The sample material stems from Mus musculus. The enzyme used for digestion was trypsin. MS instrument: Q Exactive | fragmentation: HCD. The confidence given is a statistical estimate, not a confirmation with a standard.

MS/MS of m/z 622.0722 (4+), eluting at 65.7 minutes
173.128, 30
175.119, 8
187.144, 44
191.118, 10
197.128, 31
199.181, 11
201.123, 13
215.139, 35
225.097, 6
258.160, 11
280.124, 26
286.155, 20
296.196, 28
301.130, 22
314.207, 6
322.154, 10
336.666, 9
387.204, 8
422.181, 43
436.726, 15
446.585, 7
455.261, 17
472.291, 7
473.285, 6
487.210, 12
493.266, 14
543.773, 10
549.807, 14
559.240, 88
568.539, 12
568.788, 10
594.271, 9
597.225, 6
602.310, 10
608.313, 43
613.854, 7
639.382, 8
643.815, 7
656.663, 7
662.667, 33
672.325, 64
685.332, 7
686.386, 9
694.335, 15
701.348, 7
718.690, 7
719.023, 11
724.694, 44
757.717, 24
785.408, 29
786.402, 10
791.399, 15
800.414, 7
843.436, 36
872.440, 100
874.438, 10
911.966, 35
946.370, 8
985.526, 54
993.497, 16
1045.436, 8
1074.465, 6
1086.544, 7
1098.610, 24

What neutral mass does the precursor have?
It comes to 2484.260 Da, via (m/z − 1.00728) × 4.

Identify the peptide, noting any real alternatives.
LTVWYHSDEQKLISIIHSC[+57.0215]R, 0.99

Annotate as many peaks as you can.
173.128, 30 internal TV-CO
175.119, 8 y1
187.144, 44 a2
191.118, 10 n/a
197.128, 31 b2-H2O
199.181, 11 n/a
201.123, 13 internal TV
215.139, 35 b2
225.097, 6 internal HS
258.160, 11 internal VW-CO
280.124, 26 y4++
286.155, 20 internal VW
296.196, 28 b3-H2O
301.130, 22 internal YH
314.207, 6 b3
322.154, 10 n/a
336.666, 9 y5++
387.204, 8 internal TVW
422.181, 43 y3
436.726, 15 y7++
446.585, 7 n/a
455.261, 17 n/a
472.291, 7 n/a
473.285, 6 n/a
487.210, 12 internal WYH
493.266, 14 y8++
543.773, 10 y17++++
549.807, 14 y9++
559.240, 88 y4
568.539, 12 y18++++
568.788, 10 y18++++ M+1
594.271, 9 n/a
597.225, 6 n/a
602.310, 10 n/a
608.313, 43 y15+++
613.854, 7 y10++
639.382, 8 n/a
643.815, 7 n/a
656.663, 7 n/a
662.667, 33 y16+++
672.325, 64 y5
685.332, 7 b11-H2O++
686.386, 9 n/a
694.335, 15 b11++
701.348, 7 n/a
718.690, 7 n/a
719.023, 11 n/a
724.694, 44 y17+++
757.717, 24 y18+++
785.408, 29 y6
786.402, 10 n/a
791.399, 15 y19+++
800.414, 7 b6
843.436, 36 y14++
872.440, 100 y7
874.438, 10 n/a
911.966, 35 y15++
946.370, 8 n/a
985.526, 54 y8
993.497, 16 y16++
1045.436, 8 n/a
1074.465, 6 n/a
1086.544, 7 y17++
1098.610, 24 y9